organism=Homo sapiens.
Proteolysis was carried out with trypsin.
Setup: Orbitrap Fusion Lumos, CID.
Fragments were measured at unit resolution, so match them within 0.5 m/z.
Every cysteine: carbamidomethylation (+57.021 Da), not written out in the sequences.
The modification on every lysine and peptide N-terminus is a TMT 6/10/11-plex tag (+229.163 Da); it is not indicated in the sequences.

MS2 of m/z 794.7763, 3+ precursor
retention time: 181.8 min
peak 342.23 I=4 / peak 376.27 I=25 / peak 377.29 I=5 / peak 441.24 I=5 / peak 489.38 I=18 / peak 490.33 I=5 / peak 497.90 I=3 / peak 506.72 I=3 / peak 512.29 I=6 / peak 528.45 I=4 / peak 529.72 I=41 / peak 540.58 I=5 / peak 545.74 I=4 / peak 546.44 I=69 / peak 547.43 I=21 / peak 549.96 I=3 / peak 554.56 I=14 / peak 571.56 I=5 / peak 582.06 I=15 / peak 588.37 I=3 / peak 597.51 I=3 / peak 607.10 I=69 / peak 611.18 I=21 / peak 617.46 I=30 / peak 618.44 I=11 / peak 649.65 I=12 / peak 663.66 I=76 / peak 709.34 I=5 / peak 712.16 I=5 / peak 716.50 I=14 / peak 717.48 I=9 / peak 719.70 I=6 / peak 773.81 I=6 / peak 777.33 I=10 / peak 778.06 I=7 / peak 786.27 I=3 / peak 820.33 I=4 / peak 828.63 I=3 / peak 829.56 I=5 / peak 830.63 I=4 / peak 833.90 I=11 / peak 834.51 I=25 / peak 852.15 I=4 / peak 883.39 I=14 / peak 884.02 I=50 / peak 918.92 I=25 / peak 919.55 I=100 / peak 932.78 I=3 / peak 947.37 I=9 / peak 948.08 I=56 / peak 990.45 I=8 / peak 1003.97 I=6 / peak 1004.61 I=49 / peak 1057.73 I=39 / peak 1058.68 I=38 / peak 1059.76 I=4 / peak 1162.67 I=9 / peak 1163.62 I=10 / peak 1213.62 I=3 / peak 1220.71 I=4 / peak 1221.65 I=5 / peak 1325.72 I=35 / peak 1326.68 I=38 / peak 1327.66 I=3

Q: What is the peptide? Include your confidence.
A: LGHGSSEDEAIPMLVAGLK
How sure: secure, 99%
Alternatives: none

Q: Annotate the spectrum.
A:
376.27	y(1)
489.38	y(2)
546.44	y(3)
617.46	y(4)
716.50	y(5)
829.56	y(6)
1057.73	y(8)
529.72	y(8)^2
607.10	b(10)^2
1325.72	b(11)
663.66	b(11)^2
777.33	b(13)^2
833.90	b(14)^2
883.39	b(15)^2
918.92	b(16)^2
947.37	b(17)^2
1003.97	b(18)^2
528.45	y(3)-H2O
377.29	y(1) iso1
490.33	y(2) iso1
547.43	y(3) iso1
618.44	y(4) iso1

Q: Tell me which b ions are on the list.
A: b10, b11, b13, b14, b15, b16, b17 and b18.